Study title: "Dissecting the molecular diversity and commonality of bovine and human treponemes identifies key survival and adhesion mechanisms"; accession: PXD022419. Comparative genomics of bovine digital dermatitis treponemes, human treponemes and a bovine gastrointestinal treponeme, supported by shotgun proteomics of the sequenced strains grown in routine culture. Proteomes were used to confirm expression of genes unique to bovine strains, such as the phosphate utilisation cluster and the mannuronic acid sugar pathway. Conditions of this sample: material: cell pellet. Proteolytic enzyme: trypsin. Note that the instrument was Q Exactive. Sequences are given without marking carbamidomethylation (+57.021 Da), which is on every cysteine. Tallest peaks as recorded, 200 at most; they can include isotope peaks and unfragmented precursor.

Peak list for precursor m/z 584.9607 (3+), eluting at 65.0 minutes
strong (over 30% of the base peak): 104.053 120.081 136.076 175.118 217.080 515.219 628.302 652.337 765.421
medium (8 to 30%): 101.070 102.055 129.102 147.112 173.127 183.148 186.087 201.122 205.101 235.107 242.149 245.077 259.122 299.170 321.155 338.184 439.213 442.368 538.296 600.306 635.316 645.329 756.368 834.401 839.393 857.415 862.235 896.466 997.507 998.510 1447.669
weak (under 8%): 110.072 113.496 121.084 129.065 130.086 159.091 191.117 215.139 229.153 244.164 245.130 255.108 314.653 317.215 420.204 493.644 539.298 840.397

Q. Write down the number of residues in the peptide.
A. The peptide is 14 residues long.

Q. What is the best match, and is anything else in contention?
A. DRENLQTMLNSLYR - secure, 99%

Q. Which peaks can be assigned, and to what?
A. imm. Q 101.070, imm. E 102.055, imm. M 104.053, imm. Y 136.076, internal SL-CO 173.127, y1+ 175.118, internal SL 201.122, internal LQ 242.149, internal ML 245.130, b2-NH3+ 255.108, b5++ 314.653, y2-NH3+ 321.155, y2+ 338.184, b7-H2O++ 420.204, b4+ 515.219, y4+ 538.296, y4+ iso1 539.298, a5+ 600.306, b5+ 628.302, y5-NH3+ 635.316, y5+ 652.337, b6+ 756.368, y6+ 765.421, b7-H2O+ 839.393, b7-H2O+ iso1 840.397, b7+ 857.415, y7+ 896.466, y8+ 997.507, y8+ iso1 998.510

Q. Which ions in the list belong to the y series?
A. y1, y2, y4, y5, y6, y7 and y8.

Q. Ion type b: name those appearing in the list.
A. b4, b5, b6 and b7.